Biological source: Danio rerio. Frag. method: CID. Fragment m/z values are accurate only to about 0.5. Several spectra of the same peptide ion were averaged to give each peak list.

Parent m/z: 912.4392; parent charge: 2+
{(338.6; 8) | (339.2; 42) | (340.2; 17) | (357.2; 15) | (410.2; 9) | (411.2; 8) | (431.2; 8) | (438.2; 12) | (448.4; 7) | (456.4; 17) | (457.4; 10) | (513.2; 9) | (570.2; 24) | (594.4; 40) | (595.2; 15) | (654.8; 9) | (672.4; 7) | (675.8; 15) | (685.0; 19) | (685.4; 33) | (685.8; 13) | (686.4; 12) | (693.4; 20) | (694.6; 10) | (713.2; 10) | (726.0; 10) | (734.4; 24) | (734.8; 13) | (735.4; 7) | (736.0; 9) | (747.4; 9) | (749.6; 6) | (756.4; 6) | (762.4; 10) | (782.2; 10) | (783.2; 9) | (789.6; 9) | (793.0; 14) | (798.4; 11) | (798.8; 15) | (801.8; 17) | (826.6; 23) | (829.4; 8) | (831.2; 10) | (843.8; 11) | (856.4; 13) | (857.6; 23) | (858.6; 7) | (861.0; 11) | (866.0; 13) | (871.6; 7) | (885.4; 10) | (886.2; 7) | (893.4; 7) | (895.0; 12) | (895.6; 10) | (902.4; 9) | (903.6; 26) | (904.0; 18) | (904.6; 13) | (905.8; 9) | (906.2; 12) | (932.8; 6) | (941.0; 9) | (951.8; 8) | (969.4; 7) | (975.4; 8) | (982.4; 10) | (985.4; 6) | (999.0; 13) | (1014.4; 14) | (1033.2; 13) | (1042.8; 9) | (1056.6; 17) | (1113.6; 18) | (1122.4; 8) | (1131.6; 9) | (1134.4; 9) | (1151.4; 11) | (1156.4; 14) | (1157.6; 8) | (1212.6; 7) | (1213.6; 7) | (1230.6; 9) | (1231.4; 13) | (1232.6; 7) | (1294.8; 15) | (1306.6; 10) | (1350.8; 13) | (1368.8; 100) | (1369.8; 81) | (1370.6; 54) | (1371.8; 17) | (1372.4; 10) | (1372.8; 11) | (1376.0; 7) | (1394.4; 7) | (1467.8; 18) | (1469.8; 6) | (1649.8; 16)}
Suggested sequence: EVQVPDGGWYVYQQR
Probability: 0.99
Mods: none
Theoretical neutral mass: 1822.8638 Da
Bonds covered: 7 of 14
Residues whose order the peaks leave open: E1-Q3, P5-W9
Ions assigned:
* 1368.8 = y11
* 1369.8 = y11 M+1
* 339.2 = b3-H2O
* 594.4 = y4
* 903.6 = parent-H2O^2
* 734.4 = y12^2
* 693.4 = y5
* 685.0 = y11^2
* 1113.6 = b10-H2O
* 1467.8 = y12
* 456.4 = b4
* 1649.8 = b14
* 357.2 = b3
* 856.4 = y6
* 438.2 = b4-H2O
* 694.6 = y5 M+1
* 1230.6 = b11
* 1131.6 = b10
* 431.2 = y3
* 1212.6 = b11-H2O